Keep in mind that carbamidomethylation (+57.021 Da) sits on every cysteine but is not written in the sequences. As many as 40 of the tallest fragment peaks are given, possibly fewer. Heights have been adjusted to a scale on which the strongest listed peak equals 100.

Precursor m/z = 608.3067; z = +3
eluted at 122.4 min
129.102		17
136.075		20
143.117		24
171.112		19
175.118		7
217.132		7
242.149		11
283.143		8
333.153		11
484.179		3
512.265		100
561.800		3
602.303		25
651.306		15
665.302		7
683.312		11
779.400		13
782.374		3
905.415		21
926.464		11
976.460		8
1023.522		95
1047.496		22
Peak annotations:
y1 175.118
y5 651.306
y6 779.400
y7 926.464
y8 1023.522
y8++ 512.265
y9++ 561.800
b6-NH3 484.179
b8-H2O 683.312
b9-H2O 782.374
p-H2O+++ 602.303
Match: QGSGGNVTVPFKEEAFR
Conf.: 90%
Chemical formula: C80H123N23O26 | Theoretical neutral mass: 1821.9010 Da | Bond coverage: 6 of 16 | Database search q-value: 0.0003 | From protein: Shikimate dehydrogenase (NADP(+)) (aroE, Q88RQ5) | Organism: Pseudomonas putida
Another precursor seems to contribute: AVAAGMNPMDLK, charge 2, m/z 609.30; its peaks: b2 171.112, b3 242.149, y8 905.415, y9 976.460, y10 1047.496

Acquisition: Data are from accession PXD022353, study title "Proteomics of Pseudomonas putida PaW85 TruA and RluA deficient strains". The sample analysed here came from Pseudomonas putida KT2440. Sample conditions: strain: PaW85 (KT2440 isogenic); material: whole cells; genotype: wild type; medium: M9 glucose + casamino acids; time: mid-log phase. Proteolytic enzyme: trypsin. Acquired on LTQ Orbitrap XL.